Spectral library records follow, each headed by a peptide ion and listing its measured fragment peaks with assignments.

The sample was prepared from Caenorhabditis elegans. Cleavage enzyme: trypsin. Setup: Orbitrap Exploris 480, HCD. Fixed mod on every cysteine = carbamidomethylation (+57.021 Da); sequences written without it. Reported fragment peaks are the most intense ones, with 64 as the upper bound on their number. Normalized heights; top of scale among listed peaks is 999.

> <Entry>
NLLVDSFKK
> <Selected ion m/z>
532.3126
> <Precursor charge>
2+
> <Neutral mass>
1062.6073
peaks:
120.080 : 50 "imm. F"
129.101 : 336 "y1-H2O"
130.085 : 49 "y1-NH3"
136.075 : 52
141.102 : 31
143.117 : 41
147.112 : 85 "y1"
155.117 : 94
157.097 : 36
160.078 : 38
175.118 : 37
183.112 : 125
185.164 : 42 "internal-LV-CO"
187.143 : 39
199.179 : 35 "internal-LL-CO"
200.138 : 999 "a2"
201.121 : 23
205.099 : 31
211.106 : 22 "b2-NH3"
213.158 : 28 "internal-LV"
215.083 : 38
215.138 : 30
227.175 : 27 "internal-LL"
228.133 : 379 "b2"
233.095 : 30
249.158 : 22
260.197 : 22
275.206 : 83 "y2"
276.167 : 34 "internal-FK"
282.179 : 29
314.152 : 23
341.218 : 175 "b3"
357.173 : 24
403.196 : 21
415.216 : 29 "internal-LVDS"
418.744 : 39 "y7^2+"
421.209 : 22
445.242 : 47
475.293 : 23
475.790 : 27
480.278 : 36
503.279 : 26
509.304 : 110 "y4"
523.797 : 29 "precursor-NH3^2+"
534.289 : 21
606.317 : 27 "y5-H2O"
616.361 : 25
624.331 : 216 "y5"
632.322 : 55
705.389 : 28 "y6-H2O"
723.399 : 521 "y6"
731.391 : 60
733.382 : 36
779.428 : 57
789.378 : 24
818.480 : 33 "y7-H2O"
830.464 : 33
836.482 : 746 "y7"
846.468 : 26
850.257 : 22
890.454 : 31
907.488 : 35
931.504 : 28
959.545 : 64
Confidence: 0.99

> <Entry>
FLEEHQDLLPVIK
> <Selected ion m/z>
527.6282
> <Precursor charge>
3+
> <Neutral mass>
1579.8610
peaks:
120.080 : 970 "imm. F"
129.102 : 85 "y1-H2O"
130.086 : 66 "y1-NH3"
136.075 : 727
147.112 : 146 "y1"
169.132 : 35
173.128 : 991
175.118 : 73
197.127 : 48
201.122 : 347
215.138 : 41
229.118 : 43
233.164 : 314 "a2"
235.143 : 191
242.186 : 27 "y2-H2O"
243.131 : 28
260.196 : 131 "y2"
261.159 : 45 "b2"
263.137 : 66
288.203 : 27
310.210 : 26 "internal-LPV"
320.166 : 32
364.185 : 123
365.188 : 161
415.181 : 70
428.280 : 41
456.318 : 136 "y4"
488.317 : 59
489.319 : 89
498.209 : 223
504.213 : 35
513.214 : 431
513.303 : 33
519.224 : 59
531.813 : 105 "y9^2+"
589.365 : 306
590.365 : 491
651.856 : 32 "y11-H2O^2+"
652.851 : 31
657.328 : 57
660.865 : 97 "y11^2+"
661.850 : 47
682.491 : 27 "y6"
688.429 : 125
689.435 : 361
690.438 : 374
717.404 : 88 "y12^2+"
752.317 : 47
797.508 : 66 "y7"
798.497 : 29
827.421 : 30
835.490 : 32
847.395 : 41
851.496 : 101
852.497 : 370
853.499 : 999
865.399 : 109
925.572 : 42 "y8"
978.489 : 44
979.468 : 32
1012.469 : 26 "b8"
1013.477 : 29 "b8 iso1"
1061.531 : 45
1174.602 : 29
Confidence: 0.99

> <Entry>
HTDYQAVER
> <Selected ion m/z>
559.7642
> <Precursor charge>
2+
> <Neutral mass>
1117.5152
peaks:
129.102 : 393
130.086 : 138
136.075 : 98 "imm. Y"
145.637 : 44
147.113 : 201
156.076 : 49
166.097 : 69
175.118 : 273 "y1"
211.118 : 82 "a2"
215.138 : 464
239.112 : 261 "b2"
243.132 : 295
262.140 : 221
358.161 : 99
377.833 : 53
390.235 : 81
438.248 : 143
474.264 : 75 "y4"
486.258 : 69
493.763 : 150
494.257 : 109
502.767 : 295
503.261 : 71
531.269 : 47
541.289 : 146
542.247 : 65
550.307 : 189
550.756 : 999 "precursor-H2O^2+"
631.416 : 104
728.385 : 84
760.459 : 121
765.386 : 224 "y6"
797.345 : 53 "b7-H2O"
857.478 : 62
858.446 : 72
875.482 : 461
880.411 : 435 "y7"
953.498 : 57
981.455 : 725 "y8"
986.520 : 90
989.521 : 86
991.440 : 258
992.461 : 111
1004.519 : 407
1005.536 : 178
Confidence: 0.99

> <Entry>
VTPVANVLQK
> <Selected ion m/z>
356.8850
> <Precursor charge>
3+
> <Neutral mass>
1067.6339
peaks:
128.106 : 79
129.102 : 103 "y1-H2O"
147.112 : 80 "y1"
169.132 : 186
173.127 : 132 "a2"
197.128 : 98
199.179 : 999
201.122 : 318 "b2"
227.174 : 506
242.150 : 71
243.133 : 58
257.160 : 53 "y2-H2O"
258.143 : 94 "y2-NH3"
268.163 : 46 "internal-PVA"
275.172 : 94 "y2"
373.176 : 34
382.206 : 42 "internal-PVAN"
388.254 : 111 "y3"
481.274 : 49 "internal-PVANV"
487.321 : 181 "y4"
538.744 : 39
591.161 : 39
672.399 : 80 "y6"
754.436 : 39 "y7-NH3"
Confidence: 0.99